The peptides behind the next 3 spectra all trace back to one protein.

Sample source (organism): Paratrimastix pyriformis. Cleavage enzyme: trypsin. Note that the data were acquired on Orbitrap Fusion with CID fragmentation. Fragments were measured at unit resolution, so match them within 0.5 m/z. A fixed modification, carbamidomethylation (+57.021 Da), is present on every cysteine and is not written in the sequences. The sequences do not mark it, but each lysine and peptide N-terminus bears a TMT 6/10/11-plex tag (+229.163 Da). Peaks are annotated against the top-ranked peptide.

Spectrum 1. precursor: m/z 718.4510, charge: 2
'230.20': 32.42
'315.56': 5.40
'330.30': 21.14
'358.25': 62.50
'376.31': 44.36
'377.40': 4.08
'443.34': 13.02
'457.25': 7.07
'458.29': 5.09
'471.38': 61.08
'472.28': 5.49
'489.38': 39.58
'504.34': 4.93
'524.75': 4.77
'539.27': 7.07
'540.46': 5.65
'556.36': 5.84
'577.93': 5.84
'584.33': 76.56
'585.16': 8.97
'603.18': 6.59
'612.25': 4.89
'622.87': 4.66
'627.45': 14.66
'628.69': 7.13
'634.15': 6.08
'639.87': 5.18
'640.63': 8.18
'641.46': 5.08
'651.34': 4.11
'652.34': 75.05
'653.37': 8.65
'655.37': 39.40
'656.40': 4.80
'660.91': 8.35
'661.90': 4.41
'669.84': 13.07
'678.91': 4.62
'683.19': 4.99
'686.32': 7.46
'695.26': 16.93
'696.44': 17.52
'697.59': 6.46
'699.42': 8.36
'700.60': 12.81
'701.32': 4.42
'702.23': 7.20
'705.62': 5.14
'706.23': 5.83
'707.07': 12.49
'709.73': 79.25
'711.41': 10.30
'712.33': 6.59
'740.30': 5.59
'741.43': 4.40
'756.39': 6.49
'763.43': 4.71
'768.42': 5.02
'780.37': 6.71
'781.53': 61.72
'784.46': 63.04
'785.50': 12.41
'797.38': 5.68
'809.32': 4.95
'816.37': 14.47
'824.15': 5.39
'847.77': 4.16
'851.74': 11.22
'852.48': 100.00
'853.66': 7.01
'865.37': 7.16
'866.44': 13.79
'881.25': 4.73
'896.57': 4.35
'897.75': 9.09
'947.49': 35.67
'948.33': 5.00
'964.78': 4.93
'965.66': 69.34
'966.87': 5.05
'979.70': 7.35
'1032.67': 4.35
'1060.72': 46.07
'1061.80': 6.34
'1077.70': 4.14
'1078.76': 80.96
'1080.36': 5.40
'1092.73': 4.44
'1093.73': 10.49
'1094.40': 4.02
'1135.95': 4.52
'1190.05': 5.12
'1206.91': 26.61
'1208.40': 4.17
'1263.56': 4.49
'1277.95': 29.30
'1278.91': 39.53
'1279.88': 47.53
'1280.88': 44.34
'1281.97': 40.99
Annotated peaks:
376.31 y1 +K
489.38 y2 +L
652.34 y3 +Y
781.53 y4 +E
852.48 y5 +A
965.66 y6 +L
1078.76 y7 +L
358.25 b1 +Q
471.38 b2 +L
584.33 b3 +L
655.37 b4 +A
784.46 b5 +E
947.49 b6 +Y
1060.72 b7 +L
763.43 y4-H2O
330.30 a1
443.34 a2
556.36 a3
627.45 a4
1032.67 a7
709.73 precursor-H2O^2+
377.40 y1 iso1
585.16 b3 iso1
653.37 y3 iso1
656.40 b4 iso1
785.50 b5 iso1
853.66 y5 iso1
948.33 b6 iso1
1061.80 b7 iso1
Candidate: QLLAEYLK, probability 0.99

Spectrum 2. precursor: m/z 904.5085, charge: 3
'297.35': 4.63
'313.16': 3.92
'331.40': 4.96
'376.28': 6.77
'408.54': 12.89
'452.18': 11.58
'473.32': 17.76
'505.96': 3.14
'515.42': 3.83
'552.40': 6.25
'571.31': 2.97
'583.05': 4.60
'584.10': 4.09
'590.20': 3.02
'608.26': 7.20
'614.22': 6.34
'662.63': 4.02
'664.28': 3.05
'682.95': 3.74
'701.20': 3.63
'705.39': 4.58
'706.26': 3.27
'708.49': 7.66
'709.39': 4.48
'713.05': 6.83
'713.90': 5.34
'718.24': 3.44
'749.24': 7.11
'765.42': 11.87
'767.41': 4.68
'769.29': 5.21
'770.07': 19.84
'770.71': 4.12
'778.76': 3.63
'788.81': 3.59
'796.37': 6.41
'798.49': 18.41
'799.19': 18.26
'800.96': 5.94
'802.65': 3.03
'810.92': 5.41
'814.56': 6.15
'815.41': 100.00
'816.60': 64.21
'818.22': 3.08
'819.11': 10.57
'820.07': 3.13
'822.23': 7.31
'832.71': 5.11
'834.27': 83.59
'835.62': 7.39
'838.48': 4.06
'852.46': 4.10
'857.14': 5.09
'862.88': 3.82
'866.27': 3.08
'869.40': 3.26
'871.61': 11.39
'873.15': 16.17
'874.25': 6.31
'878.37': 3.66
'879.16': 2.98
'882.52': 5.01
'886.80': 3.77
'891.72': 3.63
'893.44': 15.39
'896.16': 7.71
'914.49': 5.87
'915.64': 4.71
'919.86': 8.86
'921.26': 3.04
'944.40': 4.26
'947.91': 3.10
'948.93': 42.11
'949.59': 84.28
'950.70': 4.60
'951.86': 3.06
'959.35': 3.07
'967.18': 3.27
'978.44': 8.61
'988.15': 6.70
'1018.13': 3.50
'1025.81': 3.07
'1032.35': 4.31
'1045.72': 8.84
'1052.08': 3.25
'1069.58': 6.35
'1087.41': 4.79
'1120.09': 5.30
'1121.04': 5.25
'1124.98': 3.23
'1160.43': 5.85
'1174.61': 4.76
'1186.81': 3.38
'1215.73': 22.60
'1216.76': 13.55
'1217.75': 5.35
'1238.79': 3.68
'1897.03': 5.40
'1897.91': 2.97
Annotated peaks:
376.28 y1 +K
473.32 y2 +P
815.41 y6
408.54 y6^2+
914.49 y7 +V
1045.72 y8 +M
921.26 y16^2+
515.42 b3 +ADV
871.61 b7
1215.73 b10 +CAL
770.07 b13^2+ +PIL
834.27 b15^2+ +GA
1897.03 b17 +MV
948.93 b17^2+
798.49 b14^2+ or y6-NH3
816.60 y6 iso1
1216.76 b10 iso1
1897.91 b17 iso1
Candidate: ADVVVSACALPILGAMVPGGMPK, probability 0.99

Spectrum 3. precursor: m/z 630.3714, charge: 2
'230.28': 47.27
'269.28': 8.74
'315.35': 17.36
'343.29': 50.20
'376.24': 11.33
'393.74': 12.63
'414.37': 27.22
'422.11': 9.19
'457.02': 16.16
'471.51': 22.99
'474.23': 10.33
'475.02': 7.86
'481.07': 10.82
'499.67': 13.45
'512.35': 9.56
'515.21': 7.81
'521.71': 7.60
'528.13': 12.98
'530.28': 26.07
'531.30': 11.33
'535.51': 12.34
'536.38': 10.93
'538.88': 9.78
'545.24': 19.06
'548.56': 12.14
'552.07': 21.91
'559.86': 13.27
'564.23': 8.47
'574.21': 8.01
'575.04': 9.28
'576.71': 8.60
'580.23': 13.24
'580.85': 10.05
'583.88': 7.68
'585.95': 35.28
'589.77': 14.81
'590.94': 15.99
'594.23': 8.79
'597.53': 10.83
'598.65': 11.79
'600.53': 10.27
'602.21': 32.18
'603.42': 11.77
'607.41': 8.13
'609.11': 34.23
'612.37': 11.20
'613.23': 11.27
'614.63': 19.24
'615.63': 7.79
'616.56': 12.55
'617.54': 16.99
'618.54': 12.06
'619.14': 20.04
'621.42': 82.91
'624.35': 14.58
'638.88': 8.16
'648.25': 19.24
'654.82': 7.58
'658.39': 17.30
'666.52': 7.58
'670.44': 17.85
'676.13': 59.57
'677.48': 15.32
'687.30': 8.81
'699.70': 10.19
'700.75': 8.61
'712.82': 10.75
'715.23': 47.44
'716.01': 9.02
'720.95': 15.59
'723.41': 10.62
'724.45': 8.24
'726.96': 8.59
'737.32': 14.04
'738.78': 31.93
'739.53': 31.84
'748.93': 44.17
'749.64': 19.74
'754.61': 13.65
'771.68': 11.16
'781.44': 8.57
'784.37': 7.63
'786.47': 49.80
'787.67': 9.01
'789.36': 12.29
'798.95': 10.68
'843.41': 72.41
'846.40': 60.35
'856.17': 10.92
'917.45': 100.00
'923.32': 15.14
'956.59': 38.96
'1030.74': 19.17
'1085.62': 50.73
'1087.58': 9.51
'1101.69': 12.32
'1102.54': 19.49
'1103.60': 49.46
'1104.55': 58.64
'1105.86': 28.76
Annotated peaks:
474.23 y4
545.24 y5 +A
658.39 y6 +L
789.36 y7 +M
846.40 y8 +G
917.45 y9 +A
343.29 b1 +L
414.37 b2 +A
602.21 b4 +GM
786.47 b6 +LA
843.41 b7 +G
956.59 b8 +L
1085.62 b9 +E
621.42 precursor-H2O^2+
Candidate: LAGMLAGLER, probability 0.99

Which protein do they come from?
FAD-binding protein (PAPYR_5063, A0ABQ8UIF5).

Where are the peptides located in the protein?
QLLAEYLK (227-234), ADVVVSACALPILGAMVPGGMPK (277-299), LAGMLAGLER (438-447).

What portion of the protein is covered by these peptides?
That is 41 of 552 residues, so 7%.